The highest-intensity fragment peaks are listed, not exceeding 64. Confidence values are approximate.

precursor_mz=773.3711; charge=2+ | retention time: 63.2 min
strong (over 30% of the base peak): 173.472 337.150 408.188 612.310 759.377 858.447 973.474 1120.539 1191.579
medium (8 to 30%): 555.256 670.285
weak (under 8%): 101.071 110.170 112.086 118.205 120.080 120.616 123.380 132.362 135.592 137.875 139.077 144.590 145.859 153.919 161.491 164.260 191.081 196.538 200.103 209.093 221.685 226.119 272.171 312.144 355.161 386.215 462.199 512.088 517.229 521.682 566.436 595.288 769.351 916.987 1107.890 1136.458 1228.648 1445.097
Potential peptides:
1. EPQAFDVFPENPR, probability 0.99
Mods: none
Calculated mass: 1544.7260 Da
Precursor mass error: +1.1 ppm
Intensity explained: 85%
Protein: Proline-rich transmembrane protein 3 (PRRT3, Q5FWE3)
Protein positions: 54-66
Taxon: Homo sapiens
Order not shown by the fragments: E1-Q3, P9-E10, P12-R13
Marked peaks: 272.171 [y2] | 386.215 [y3] | 612.310 [y5] | 759.377 [y6] | 858.447 [y7] | 973.474 [y8] | 1120.539 [y9] | 1191.579 [y10] | 355.161 [b3] | 595.288 [y5-NH3] | 209.093 [b2-H2O] | 337.150 [b3-H2O] | 408.188 [b4-H2O] | 555.256 [b5-H2O] | 670.285 [b6-H2O] | 769.351 [b7-H2O] | 200.103 [internal QA] | 226.119 [internal PQ] | 462.199 [internal QAFD] | 101.071 [immonium Q] | 112.086 [immonium R-NH3] | 120.080 [immonium F]

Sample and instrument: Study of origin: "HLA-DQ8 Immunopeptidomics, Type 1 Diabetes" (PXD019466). Species sampled: Homo sapiens. Peptides presented by HLA-DQ8 were immunopurified from one EBV-transformed B lymphoblastoid cell line to identify linear, spliced and modified peptides. The design is a single sample split into HPLC fractions, with no comparison between conditions. The sample: material: B lymphoblastoid cells (EBV-transformed), HLA-DQ8 immunopurified peptides; extract: anti-HLA-DQ immunoaffinity, acid elution. Undigested sample; no protease applied. Instrument used: Orbitrap Fusion.